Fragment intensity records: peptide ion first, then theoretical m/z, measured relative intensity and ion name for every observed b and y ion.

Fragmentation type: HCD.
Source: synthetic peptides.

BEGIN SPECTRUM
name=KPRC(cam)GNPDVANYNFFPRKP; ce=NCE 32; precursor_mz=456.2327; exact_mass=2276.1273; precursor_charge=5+
m/e        Rel. Int.  Annotation
116.071    17         y1
226.155    8          b2
249.163    3          y4^2+
357.179    40         b6^2+
382.256    8          b3
396.232    5          y6^2+
405.706    14         b7^2+
453.253    9          y7^2+
463.219    100        b8^2+
497.319    39         y4
512.753    29         b9^2+
534.785    10         y8^2+
548.272    9          b10^2+
591.806    8          y9^2+
627.325    8          y10^2+
644.388    18         y5
713.351    8          b6
791.456    12         y6
905.499    9          y7
925.431    4          b8
END SPECTRUM

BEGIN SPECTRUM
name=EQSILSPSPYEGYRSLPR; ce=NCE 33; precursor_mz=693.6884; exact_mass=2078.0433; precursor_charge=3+
m/e        Rel. Int.  Annotation
175.119    6          y1
258.108    9          b2
272.172    4          y2
345.140    7          b3
385.256    2          y3
424.741    8          y7^2+
458.225    2          b4
472.288    3          y4
489.262    1          y8^2+
570.793    1          y9^2+
619.320    14         y10^2+
662.836    9          y11^2+
711.362    91         y12^2+
754.878    100        y13^2+
811.420    91         y14^2+
848.474    3          y7
867.962    15         y15^2+
904.447    1          b16^2+
911.478    45         y16^2+
977.516    1          y8
1237.632   2          y10
1324.664   1          y11
1421.717   1          y12
END SPECTRUM

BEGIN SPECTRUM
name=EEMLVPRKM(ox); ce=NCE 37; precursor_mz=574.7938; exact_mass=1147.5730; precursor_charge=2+
m/e        Rel. Int.  Annotation
166.053    33         y1
259.092    64         b2
274.155    4          y4^2+
294.148    3          y2
323.689    2          y5^2+
390.133    27         b3
445.751    2          y7^2+
503.217    4          b4
510.272    2          y8^2+
547.302    100        y4
646.370    46         y5
759.455    35         y6
890.495    19         y7
END SPECTRUM

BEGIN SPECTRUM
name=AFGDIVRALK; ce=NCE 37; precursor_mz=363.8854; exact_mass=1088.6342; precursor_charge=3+
m/e        Rel. Int.  Annotation
147.113    58         y1
219.113    11         b2
244.171    1          y4^2+
260.197    14         y2
293.705    3          y5^2+
331.234    16         y3
350.247    17         y6^2+
407.761    6          y7^2+
436.272    6          y8^2+
487.335    41         y4
509.806    1          y9^2+
586.404    100        y5
699.488    45         y6
759.415    3          b7
814.515    11         y7
871.536    27         y8
END SPECTRUM

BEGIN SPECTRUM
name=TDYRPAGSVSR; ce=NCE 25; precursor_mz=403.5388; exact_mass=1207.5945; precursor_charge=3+
m/e        Rel. Int.  Annotation
175.119    1          y1
217.082    9          b2
262.151    4          y2
268.627    1          b4^2+
317.153    1          b5^2+
337.185    2          y7^2+
352.672    1          b6^2+
361.219    2          y3
381.182    1          b7^2+
415.236    7          y8^2+
448.251    2          y4
496.767    100        y9^2+
505.273    5          y5
536.246    1          b4
554.281    58         y10^2+
576.310    2          y6
673.363    5          y7
704.336    1          b6
761.358    1          b7
848.390    1          b8
END SPECTRUM